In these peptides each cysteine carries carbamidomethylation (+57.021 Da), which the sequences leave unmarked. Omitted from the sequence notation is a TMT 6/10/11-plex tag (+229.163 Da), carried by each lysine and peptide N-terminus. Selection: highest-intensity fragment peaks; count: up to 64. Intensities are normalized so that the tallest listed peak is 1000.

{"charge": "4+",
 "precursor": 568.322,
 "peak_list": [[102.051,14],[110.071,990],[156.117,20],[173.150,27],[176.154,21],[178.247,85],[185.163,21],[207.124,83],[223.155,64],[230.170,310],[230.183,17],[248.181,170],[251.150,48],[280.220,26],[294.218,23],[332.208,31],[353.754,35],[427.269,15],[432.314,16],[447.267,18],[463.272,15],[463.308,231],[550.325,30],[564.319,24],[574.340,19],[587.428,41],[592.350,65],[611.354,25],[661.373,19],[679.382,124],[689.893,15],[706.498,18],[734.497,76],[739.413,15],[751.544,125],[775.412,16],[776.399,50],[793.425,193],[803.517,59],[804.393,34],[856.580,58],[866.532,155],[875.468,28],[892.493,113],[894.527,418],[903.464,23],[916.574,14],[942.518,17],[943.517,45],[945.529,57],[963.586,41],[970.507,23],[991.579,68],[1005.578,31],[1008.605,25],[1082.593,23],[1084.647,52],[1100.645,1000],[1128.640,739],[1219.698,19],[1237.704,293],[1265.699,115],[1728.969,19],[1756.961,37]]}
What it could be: {"KFCPHHLVNSESK": "99%"}
Matched intensity: 80% | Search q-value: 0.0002 | Taxon: Homo sapiens
Peak labels:
463.31,y2
592.35,y3
679.38,y4
793.43,y5
892.49,y6
1005.58,y7
587.43,b1
294.22,b1^2
734.50,b2
894.53,b3
991.58,b4
1128.64,b5
1265.70,b6
689.89,b7^2
223.16,y2-H2O^2
574.34,y3-H2O
661.37,y4-H2O
775.41,y5-H2O
776.40,y5-NH3
875.47,y6-NH3
706.50,a2
866.53,a3
963.59,a4
1100.65,a5
1237.70,a6
251.15,internal-HL
110.07,H immonium
230.17,whole tag

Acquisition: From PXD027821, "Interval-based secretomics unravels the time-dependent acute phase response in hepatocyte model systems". The specimen is from Homo sapiens. Recorded for this sample: material: secretome (cell culture supernatant). The digestion used trypsin. Mass spectrometer used: Q Exactive.